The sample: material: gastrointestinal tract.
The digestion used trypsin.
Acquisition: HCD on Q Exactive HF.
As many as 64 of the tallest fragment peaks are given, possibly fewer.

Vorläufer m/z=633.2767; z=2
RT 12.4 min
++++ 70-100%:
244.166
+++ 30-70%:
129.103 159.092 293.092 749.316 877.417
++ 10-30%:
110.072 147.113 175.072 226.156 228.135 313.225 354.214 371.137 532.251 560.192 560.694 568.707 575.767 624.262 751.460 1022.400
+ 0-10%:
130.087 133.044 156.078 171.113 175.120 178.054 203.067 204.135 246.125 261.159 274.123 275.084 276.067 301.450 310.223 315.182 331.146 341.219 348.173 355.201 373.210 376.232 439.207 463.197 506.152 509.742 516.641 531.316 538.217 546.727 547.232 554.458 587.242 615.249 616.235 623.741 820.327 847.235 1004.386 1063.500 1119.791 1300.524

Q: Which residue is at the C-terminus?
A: K = lysine.

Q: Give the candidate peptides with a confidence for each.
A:
#1 DSWKDC(cam)TEPK - 99%

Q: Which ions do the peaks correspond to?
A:
y1-H2O: 129.103
y1-NH3: 130.087
C(cam) immonium: 133.044
y1: 147.113
W immonium: 159.092
a2: 175.072
b2: 203.067
y2-H2O: 226.156
y2: 244.166
internal-DC(cam): 276.067
internal-WK: 315.182
y3-H2O: 355.201
b3-H2O: 371.137
y3: 373.210
y7 2+: 439.207
y8 2+: 532.251
y9 2+: 575.767
b5-NH3: 615.249
y6: 749.316
y7: 877.417
b8-H2O: 1004.386
b8: 1022.400
y8: 1063.500

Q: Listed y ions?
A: y1, y2, y3, y6, y7, y8 and y9.

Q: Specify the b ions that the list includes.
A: b2 and b8.